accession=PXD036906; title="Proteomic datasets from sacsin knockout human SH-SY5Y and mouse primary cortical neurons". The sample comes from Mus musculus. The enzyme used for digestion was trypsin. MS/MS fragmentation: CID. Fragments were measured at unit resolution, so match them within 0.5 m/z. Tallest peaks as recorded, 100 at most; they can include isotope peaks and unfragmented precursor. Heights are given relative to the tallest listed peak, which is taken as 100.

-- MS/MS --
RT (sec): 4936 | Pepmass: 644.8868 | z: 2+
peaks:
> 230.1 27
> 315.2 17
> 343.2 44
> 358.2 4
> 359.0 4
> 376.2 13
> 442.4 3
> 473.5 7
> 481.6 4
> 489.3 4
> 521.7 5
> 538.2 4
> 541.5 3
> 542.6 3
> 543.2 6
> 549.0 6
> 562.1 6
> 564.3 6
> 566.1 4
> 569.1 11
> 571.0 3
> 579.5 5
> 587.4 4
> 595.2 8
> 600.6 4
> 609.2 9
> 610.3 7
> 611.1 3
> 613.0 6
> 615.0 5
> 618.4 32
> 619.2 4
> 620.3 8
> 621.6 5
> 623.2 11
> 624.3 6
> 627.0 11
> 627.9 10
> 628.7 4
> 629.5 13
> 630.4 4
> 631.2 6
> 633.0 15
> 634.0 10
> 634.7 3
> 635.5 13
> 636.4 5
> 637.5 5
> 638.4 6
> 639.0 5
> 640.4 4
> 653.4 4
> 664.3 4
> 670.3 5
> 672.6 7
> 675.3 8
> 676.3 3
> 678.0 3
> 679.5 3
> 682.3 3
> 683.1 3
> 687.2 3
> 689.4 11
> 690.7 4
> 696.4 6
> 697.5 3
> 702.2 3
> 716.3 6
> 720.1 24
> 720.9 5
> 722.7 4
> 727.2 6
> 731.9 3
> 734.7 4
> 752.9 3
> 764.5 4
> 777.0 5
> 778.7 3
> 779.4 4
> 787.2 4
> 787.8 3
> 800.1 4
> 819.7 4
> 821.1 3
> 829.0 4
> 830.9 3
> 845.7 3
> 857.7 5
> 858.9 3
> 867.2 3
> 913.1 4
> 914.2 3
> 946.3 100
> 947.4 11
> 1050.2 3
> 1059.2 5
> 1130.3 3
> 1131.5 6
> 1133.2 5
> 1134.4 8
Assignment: [+229.1629]-LPESAWK[+229.1629] - 85%
Modified residues: a TMT 6/10/11-plex tag on the N-terminus and a TMT 6/10/11-plex tag on K7; Calculated mass: 1287.7593 Da; Bond coverage: 5 of 6; From protein: Ceramide synthase 1 (Cers1, P27545); Residues whose order the peaks leave open: P2-E3
Identified fragments: y1 +K[+229.1629] (376.2), y2 +W (562.1), y3 +A (633.0), y4 +S (720.1), y6 +PE (946.3), b1 +[+229.1629]-L (343.2), b3 +PE (569.1), b5 +SA (727.2), b6 +W (913.1), y4-H2O (702.2), a1 (315.2), prec-H2O++ (635.5), b6 13C (914.2), y6 13C (947.4)